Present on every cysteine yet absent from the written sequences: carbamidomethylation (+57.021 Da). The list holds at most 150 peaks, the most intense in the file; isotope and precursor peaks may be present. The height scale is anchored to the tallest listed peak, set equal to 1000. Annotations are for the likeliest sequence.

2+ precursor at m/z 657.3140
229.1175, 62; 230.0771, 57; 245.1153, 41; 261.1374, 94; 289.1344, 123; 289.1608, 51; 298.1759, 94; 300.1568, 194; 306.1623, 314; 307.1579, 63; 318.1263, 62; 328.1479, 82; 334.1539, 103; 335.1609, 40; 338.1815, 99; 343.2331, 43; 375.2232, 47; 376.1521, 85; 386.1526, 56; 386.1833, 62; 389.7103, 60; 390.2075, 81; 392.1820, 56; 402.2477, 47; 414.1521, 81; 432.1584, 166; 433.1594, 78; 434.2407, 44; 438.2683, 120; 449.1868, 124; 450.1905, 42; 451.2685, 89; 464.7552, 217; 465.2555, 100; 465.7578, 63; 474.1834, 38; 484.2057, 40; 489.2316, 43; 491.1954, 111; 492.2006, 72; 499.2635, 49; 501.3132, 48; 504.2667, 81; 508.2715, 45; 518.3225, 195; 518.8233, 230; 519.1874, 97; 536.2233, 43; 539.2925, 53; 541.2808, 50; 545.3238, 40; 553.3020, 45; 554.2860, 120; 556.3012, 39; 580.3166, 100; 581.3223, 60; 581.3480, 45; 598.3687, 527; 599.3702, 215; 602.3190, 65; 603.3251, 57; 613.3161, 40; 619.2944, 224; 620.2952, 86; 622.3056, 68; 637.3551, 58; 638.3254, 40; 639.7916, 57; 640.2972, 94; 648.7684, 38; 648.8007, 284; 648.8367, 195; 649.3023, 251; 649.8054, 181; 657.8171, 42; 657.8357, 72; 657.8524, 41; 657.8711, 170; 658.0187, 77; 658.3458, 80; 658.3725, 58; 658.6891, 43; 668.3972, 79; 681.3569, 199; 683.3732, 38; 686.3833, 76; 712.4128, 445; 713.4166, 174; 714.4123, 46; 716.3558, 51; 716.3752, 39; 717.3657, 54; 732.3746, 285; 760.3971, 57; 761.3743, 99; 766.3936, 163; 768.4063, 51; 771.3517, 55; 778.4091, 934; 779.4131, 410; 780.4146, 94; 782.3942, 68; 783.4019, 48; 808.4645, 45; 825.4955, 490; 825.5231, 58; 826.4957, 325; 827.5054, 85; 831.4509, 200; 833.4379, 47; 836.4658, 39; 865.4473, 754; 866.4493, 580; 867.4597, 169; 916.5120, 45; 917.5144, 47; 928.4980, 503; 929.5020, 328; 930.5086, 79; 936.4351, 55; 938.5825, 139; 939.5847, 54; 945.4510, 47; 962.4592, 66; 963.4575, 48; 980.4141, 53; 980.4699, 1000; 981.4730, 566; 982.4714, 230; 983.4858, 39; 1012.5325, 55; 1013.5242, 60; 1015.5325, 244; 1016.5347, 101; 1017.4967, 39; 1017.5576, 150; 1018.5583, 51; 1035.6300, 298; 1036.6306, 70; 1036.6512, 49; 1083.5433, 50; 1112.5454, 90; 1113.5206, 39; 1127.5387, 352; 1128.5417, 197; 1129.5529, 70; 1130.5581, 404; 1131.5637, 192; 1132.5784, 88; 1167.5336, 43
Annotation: 980.4699: y8+; 778.4091: y6+; 865.4473: y7+; 866.4493: y7+ 13C; 981.4730: y8+ 13C; 779.4131: y6+ 13C; 1127.5387: y9+; 306.1623: a2+; 648.8007: precursor-NH3++; 649.3023: precursor-NH3++ 13C; 982.4714: y8+ 13C2; 681.3569: y5+; 1128.5417: y9+ 13C; 649.8054: precursor-NH3++ 13C2; 867.4597: y7+ 13C2; 449.1868: b3+; 334.1539: b2+; 580.3166: y4+; 761.3743: y6-NH3+; 338.1815: y2+; 780.4146: y6+ 13C2; 451.2685: y3+; 1129.5529: y9+ 13C2; 962.4592: y8-H2O+; 581.3223: y4+ 13C; 389.7103: y6++; 760.3971: y6-H2O+; 963.4575: y8-H2O+ 13C; 434.2407: y3-NH3+; 536.2233: b4+; 450.1905: b3+ 13C; 335.1609: b2+ 13C
Best match: WFDSPTEIYR (0.99)
Calculated mass: 1312.6088 Da; Error: +3.5 ppm; Share of listed intensity explained: 38%; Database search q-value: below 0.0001; Observed mass: 1312.613 Da; Stretches of unproven order: Y9-R10
Likely also present: YDPILNPVLNR [z=2] - 289.1608: y2+; 376.1521: b3+; 402.2477: y3+; 501.3132: y4+; 598.3687: y5+; 602.3190: b5+; 712.4128: y6+; 825.4955: y7+; 938.5825: y8+; 1035.6300: y9+

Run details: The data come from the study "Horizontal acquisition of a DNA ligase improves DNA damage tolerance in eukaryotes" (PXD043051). Origin (species): Adineta vaga. Conditions of this sample: material: whole animal soluble protein extract. Cleavage enzyme: trypsin. Instrument = timsTOF Pro.